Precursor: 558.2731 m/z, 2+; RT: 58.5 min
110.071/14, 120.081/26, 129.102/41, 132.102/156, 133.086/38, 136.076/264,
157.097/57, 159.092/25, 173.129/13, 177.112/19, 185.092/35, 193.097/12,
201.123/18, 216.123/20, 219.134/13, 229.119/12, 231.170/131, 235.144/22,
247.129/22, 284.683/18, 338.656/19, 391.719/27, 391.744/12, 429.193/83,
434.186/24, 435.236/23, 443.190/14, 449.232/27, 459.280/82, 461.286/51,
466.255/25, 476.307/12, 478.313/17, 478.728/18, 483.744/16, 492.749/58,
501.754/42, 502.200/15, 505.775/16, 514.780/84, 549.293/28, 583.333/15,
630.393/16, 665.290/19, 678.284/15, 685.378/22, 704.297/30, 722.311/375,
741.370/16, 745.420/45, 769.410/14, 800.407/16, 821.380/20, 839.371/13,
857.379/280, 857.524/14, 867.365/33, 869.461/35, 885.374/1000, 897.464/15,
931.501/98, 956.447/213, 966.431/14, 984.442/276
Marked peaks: 132.102 (y1), 136.076 (immonium Y), 231.170 (y2), 434.186 (b7-18^2), 443.190 (b7^2), 665.290 (b5), 704.297 (b6-18), 722.311 (b6), 857.379 (a7), 867.365 (b7-18), 885.374 (b7), 956.447 (a8), 966.431 (b8-18), 984.442 (b8)
Best candidate: ERDYTGYVL [0.98]
Theoretical neutral mass: 1114.5295 Da; Share of listed intensity explained: 67%; Species: Homo sapiens; Precursor neutral mass: 1114.532 Da

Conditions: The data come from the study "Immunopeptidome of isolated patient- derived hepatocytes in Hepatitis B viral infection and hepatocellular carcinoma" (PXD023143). Sample organism: Homo sapiens. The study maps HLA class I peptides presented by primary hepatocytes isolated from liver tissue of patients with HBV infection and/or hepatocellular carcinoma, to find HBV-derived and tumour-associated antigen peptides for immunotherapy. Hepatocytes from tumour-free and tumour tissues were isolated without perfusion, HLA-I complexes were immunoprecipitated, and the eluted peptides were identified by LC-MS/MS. The sample: extract: HLA-I bound peptides (immunoprecipitation). Sample preparation did not include digestion with a protease. Instrument and fragmentation method: Orbitrap Fusion Lumos, HCD.